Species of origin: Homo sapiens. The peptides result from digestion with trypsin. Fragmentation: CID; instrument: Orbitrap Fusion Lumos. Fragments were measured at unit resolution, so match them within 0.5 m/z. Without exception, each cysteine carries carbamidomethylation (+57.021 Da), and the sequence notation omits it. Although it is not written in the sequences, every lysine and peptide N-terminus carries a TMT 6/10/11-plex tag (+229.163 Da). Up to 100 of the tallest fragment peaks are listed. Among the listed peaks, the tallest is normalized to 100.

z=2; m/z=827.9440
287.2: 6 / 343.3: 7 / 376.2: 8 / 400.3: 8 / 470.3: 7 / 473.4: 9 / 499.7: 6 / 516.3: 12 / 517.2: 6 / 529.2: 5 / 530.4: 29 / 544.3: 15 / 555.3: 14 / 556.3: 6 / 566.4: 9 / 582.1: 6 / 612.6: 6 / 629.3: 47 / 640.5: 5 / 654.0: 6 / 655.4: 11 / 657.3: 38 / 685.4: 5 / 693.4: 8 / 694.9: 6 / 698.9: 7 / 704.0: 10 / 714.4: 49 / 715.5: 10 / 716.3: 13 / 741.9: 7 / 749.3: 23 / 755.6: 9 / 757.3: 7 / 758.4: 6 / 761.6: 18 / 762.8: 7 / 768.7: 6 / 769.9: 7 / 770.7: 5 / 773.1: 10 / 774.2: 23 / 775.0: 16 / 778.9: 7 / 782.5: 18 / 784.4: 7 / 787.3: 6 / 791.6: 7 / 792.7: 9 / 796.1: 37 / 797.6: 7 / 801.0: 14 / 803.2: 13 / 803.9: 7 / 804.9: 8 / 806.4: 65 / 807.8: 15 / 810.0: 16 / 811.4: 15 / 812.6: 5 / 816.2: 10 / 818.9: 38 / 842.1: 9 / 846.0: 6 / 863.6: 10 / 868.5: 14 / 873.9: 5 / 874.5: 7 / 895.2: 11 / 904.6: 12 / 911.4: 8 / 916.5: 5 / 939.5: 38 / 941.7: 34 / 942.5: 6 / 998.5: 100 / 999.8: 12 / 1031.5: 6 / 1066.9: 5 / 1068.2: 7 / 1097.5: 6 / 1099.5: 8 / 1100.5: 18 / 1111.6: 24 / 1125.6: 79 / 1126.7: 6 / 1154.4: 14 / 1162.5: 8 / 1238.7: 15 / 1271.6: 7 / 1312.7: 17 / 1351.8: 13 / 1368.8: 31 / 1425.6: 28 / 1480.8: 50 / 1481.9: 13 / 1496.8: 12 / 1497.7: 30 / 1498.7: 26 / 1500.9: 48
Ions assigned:
530.4: y4
716.3: y6
941.7: y9
998.5: y10
499.7: y10++
1111.6: y11
1271.6: y12
1368.8: y13
287.2: b1
544.3: b3
657.3: b4
714.4: b5
811.4: b6
868.5: b7
939.5: b8
1125.6: b10
1238.7: b11
1351.8: b12
1480.8: b13
516.3: a3
629.3: a4
818.9: p-H2O++
715.5: b5 M+1
812.6: b6 M+1
1126.7: b10 M+1
1481.9: b13 M+1
Candidates, best first:
* GPCIGPGAGEILER (firm, 99%)
PTMs: only the fixed ones
Theoretical neutral mass: 1653.8711 Da
Precursor mass error: +1.4 ppm
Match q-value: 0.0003
Taxon: Homo sapiens
Order not shown by the fragments: G9-E10